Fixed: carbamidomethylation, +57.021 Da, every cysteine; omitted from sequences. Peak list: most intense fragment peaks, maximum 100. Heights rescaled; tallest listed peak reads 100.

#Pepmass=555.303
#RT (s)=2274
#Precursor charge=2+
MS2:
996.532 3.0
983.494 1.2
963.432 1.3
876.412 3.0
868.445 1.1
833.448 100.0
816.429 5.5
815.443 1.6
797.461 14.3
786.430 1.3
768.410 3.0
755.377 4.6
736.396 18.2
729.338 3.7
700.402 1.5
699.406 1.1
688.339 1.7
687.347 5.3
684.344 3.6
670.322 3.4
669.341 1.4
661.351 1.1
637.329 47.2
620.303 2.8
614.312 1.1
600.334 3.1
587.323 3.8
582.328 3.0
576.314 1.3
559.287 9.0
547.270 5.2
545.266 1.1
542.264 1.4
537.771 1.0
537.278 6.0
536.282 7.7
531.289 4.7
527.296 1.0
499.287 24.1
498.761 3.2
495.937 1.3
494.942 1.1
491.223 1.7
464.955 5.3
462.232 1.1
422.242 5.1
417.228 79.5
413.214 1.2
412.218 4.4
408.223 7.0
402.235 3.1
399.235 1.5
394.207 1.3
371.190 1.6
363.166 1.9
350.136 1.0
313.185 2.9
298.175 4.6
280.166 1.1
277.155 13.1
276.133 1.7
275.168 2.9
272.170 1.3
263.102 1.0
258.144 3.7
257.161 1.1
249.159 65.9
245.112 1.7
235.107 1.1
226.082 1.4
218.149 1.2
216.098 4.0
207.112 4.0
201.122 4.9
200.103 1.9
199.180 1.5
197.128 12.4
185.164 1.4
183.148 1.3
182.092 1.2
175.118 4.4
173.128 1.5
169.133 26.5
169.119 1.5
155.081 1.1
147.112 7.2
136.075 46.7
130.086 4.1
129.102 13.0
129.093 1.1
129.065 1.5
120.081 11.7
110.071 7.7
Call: IYPVTNFQK 0.99
Mods: none
Calculated monoisotopic mass: 1108.5917 Da
Species: Homo sapiens
Precursor neutral mass: 1108.591 Da
Fragment annotation: immonium F = 120.08; y1-18 = 129.10; y1-17 = 130.09; immonium Y = 136.08; y1 = 147.11; internal PV-28 = 169.13; internal VT-28 = 173.13; internal PV = 197.13; internal VT = 201.12; internal TN = 216.10; a2 = 249.16; y2-18 = 257.16; y2-17 = 258.14; y2 = 275.17; internal FQ = 276.13; b2 = 277.16; internal PVT-18 = 280.17; internal PVT = 298.18; internal TNF = 363.17; y7-18^2 = 408.22; internal PVTN = 412.22; y7^2 = 417.23; y3 = 422.24; internal VTNF = 462.23; internal TNFQ = 491.22; y8^2 = 498.76; y4 = 536.28; internal PVTNF = 559.29; y5-17 = 620.30; y5 = 637.33; internal PVTNFQ = 687.35; y6 = 736.40; y7-18 = 815.44; y7-17 = 816.43; y7 = 833.45

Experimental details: The sample is from Homo sapiens. Frag. method: HCD.